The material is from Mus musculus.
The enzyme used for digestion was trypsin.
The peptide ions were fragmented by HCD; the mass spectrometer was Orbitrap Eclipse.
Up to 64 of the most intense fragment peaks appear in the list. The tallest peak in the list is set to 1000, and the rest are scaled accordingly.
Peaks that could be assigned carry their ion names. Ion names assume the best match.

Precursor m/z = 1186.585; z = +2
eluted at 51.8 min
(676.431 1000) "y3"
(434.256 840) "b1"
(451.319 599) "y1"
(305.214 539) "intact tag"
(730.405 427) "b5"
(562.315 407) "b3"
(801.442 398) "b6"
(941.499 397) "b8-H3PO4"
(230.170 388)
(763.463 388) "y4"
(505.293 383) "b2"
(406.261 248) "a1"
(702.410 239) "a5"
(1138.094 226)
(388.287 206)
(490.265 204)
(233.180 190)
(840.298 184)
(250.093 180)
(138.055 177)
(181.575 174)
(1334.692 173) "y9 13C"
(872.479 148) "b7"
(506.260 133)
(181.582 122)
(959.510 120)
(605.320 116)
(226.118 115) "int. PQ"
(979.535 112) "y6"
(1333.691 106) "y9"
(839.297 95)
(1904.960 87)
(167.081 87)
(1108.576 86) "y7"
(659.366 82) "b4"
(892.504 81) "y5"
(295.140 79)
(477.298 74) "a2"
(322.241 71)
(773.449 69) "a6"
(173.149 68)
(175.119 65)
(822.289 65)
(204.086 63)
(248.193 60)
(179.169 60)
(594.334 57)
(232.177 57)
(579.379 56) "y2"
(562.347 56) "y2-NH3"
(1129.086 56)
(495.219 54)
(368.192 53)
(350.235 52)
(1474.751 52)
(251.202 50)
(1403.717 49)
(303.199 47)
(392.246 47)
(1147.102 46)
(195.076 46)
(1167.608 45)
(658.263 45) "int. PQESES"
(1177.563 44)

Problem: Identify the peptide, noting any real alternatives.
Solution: [TMTpro]-EAGPAAAS[Phospho]PQESESPQK[TMTpro] (near certain, 99%)

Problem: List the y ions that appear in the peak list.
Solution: y1, y2, y3, y4, y5, y6, y7 and y9.

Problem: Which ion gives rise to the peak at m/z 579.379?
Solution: m/z 579.379 is labelled y2, which refers to the last 2 residues (QK), charge 1+.

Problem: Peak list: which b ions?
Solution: b1, b2, b3, b4, b5, b6 and b7.

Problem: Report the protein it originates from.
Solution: Msx2-interacting protein (Spen, Q62504), residues 2121 to 2137.